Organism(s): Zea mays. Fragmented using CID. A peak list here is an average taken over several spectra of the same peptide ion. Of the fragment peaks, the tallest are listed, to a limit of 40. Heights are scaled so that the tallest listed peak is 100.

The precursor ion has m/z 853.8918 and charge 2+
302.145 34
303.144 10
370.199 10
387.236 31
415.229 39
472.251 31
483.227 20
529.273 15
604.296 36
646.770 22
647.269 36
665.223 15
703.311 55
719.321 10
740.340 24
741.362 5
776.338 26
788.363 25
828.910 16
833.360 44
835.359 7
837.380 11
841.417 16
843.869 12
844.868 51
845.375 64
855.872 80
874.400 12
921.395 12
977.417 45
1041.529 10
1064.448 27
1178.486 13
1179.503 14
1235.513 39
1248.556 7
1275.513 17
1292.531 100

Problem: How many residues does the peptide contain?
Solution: Number of residues: 20.

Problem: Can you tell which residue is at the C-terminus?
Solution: It is arginine (R).

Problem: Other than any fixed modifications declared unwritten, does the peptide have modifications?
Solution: Negative.

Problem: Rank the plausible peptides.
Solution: MGLIGGGGSGSGGDGDSLGR
Chance of being right: 99%
Runners-up: n/a

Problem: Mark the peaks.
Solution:
b3	302.15
b3 M+1	303.14
a4	387.24
b4	415.23
b5	472.25
b6	529.27
y6	604.30
y16(2+)	646.77
y17(2+)	703.31
y7	719.32
y8	776.34
y19(2+)	788.36
y9	833.36
prec-H2O(2+)	844.87
prec-NH3(2+)	845.38
b11	874.40
y11	977.42
y12	1064.45
y14	1178.49
y14 M+1	1179.50
y15	1235.51
b16	1275.51
y16	1292.53

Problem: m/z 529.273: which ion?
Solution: Identity of m/z 529.273: b6 - the first 6 residues (MGLIGG), charge 1+.

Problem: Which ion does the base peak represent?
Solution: Assignment for m/z 1292.531: y16, i.e. the last 16 residues (GGGGSGSGGDGDSLGR), charge 1+.

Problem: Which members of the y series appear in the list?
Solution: y6, y7, y8, y9, y11, y12, y14, y15, y16, y17 and y19.